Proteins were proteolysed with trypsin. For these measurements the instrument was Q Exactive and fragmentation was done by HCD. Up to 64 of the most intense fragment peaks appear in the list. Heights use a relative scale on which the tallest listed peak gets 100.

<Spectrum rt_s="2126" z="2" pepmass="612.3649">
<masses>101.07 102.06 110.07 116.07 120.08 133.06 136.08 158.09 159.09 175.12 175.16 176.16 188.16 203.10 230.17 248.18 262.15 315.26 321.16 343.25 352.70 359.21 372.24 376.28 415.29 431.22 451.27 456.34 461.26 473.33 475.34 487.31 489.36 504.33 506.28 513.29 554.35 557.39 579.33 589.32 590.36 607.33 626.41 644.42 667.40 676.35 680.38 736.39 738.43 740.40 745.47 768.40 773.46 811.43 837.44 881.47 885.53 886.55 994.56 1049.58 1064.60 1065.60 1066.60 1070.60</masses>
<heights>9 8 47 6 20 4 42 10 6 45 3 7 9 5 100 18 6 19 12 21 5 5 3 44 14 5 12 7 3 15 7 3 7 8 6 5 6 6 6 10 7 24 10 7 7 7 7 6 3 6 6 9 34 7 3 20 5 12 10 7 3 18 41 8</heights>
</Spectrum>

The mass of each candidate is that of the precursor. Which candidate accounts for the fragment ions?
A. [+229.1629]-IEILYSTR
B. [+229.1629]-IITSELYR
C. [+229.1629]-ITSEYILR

Best fit: B
Matched b and y ions: 3 for A, 10 for B and 3 for C.

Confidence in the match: near certain
Peaks accounted for: y1 175.12 | y3 451.27 | y6 768.40 | y7 881.47 | b1 343.25 | b2 456.34 | b3 557.39 | b4 644.42 | b5 773.46 | b6 886.55 | y1-NH3 158.09 | y2-NH3 321.16 | b4-H2O 626.41 | a1 315.26 | a5 745.47 | int. ITSE 431.22 | immonium E 102.06 | immonium Y 136.08 | whole tag 230.17